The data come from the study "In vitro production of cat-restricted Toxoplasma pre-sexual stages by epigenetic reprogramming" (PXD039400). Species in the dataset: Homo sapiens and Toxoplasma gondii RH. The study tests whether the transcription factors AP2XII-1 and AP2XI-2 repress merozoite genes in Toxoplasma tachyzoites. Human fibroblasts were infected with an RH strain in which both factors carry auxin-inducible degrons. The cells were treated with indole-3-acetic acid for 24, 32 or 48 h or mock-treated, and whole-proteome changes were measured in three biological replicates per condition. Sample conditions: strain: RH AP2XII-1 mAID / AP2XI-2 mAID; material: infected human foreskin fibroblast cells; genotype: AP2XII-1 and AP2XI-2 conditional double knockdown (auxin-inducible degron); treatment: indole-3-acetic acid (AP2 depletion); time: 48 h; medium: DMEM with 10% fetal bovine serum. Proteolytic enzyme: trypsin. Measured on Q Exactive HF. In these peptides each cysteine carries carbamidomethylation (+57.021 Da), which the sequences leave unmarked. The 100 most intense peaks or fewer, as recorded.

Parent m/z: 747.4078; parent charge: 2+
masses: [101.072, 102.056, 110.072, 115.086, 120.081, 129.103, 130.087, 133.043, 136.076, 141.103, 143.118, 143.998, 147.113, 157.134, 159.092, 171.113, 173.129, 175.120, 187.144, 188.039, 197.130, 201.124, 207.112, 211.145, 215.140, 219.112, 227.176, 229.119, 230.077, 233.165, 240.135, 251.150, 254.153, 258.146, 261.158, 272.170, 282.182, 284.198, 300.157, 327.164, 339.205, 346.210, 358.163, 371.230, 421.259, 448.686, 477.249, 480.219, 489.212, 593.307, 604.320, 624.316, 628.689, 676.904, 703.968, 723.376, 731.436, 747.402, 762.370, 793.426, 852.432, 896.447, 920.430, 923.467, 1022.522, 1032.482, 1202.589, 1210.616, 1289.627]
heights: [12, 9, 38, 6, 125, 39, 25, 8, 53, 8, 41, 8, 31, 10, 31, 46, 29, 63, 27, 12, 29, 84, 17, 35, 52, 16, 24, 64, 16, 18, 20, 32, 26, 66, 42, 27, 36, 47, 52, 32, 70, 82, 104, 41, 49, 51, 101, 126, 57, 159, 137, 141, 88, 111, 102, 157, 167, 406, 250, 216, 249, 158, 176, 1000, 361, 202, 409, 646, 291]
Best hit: GLLSTVAEVFMAQK
Chance of being right: 0.99
Chemical formula: C67H112N16O20S; Mass error: +3.4 ppm; Intensity explained: 45%; Backbone bonds with an ion: 9 of 13; From protein: Putative transmembrane protein (BN1205_002350, B9PR67); Neutral mass: 1492.801 Da; Order taken from the database: G1-L2, T5-V6, E8-V9, A12-Q13
Annotated peaks: 923.467 = y8; 1210.616 = y11; 747.402 = precursor++; 852.432 = y7; 624.316 = y5; 120.081 = immonium F; 477.249 = y4; 201.124 = internal LS; 346.210 = y3; 258.146 = y2-NH3; 229.119 = internal EV; 300.157 = internal VAE; 284.198 = b3; 171.113 = b2; 143.118 = a2; 371.230 = b4; 129.103 = y1-H2O; 147.113 = y1; 173.129 = internal LS-CO; 130.087 = y1-NH3; 227.176 = internal LL; 101.072 = immonium Q; 102.056 = immonium E